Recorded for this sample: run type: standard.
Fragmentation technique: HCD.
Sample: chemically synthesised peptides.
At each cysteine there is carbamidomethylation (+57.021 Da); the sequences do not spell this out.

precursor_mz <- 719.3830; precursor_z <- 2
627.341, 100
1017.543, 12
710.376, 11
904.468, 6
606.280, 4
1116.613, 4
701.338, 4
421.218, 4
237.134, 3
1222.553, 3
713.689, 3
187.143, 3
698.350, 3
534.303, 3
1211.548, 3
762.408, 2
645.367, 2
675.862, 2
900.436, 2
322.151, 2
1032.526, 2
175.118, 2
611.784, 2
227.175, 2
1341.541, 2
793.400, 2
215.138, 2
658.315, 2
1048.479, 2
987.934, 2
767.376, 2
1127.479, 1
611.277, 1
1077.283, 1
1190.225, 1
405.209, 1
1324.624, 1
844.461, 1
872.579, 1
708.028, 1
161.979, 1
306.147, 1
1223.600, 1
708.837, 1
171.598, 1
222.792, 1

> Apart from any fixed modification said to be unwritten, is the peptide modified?
No modification to report.

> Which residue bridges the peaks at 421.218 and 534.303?
The step is 113.085; leucine or isoleucine (L/I) has residue mass 113.084 and matches it.

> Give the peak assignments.
y1 +R (175.118), y5 (645.367), y7 +CV (904.468), y8 +L (1017.543), y9 +V (1116.613), y10^2+ +H (627.341), y11^2+ +P (675.862), b3 +SPH (322.151), b4 +V (421.218), b5 +L (534.303), b7 +CV (793.400), parent-H2O^2+ (710.376), internal-HV (237.134)

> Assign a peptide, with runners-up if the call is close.
SPHVLCVTQQLR [confident, 99%]

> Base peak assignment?
Assignment for m/z 627.341: y10^2+, i.e. the last 10 residues (HVLCVTQQLR), charge 2+.